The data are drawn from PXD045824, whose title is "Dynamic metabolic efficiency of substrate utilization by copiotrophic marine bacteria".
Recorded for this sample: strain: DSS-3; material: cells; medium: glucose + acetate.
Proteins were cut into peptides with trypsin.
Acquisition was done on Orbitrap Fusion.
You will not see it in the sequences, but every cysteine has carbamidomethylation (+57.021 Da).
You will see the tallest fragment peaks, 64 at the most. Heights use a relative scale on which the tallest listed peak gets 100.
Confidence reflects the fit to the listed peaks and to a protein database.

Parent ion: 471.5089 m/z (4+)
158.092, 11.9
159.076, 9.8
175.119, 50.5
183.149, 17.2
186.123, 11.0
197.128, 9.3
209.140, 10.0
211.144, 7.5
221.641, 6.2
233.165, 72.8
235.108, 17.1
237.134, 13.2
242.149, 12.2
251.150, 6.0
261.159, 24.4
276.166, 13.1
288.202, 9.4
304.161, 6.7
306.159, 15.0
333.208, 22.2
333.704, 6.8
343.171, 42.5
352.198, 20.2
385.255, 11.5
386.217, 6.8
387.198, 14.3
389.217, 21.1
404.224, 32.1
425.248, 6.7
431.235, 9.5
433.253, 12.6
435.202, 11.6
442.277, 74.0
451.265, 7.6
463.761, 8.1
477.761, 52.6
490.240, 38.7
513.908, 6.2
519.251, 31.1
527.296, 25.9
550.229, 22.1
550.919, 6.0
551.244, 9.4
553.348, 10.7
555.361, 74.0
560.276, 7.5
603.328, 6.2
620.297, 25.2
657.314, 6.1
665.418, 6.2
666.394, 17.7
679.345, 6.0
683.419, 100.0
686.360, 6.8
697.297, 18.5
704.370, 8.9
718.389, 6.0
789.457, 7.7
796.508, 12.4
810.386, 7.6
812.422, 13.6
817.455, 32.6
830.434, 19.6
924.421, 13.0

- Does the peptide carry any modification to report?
  None to report.

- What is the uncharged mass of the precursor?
  1882.006 Da, calculated as (m/z − 1.00728) × 4.

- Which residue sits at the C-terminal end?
  That is arginine (R).

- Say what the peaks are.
  175.119	y1
276.166	y2
404.224	y3
519.251	y4
620.297	y5
830.434	y7
343.171	b3
490.240	b4
603.328	b5
704.370	b6
817.455	b7
477.761	b8++
527.296	b9++
158.092	y1-NH3
386.217	y3-H2O
387.198	y3-NH3
812.422	y7-H2O
686.360	b6-H2O
789.457	a7
352.198	internal TLH
451.265	internal TLHV

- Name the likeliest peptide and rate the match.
  RADFITLHVPLTDQTR
Confidence in the match: 99%
Could also be: -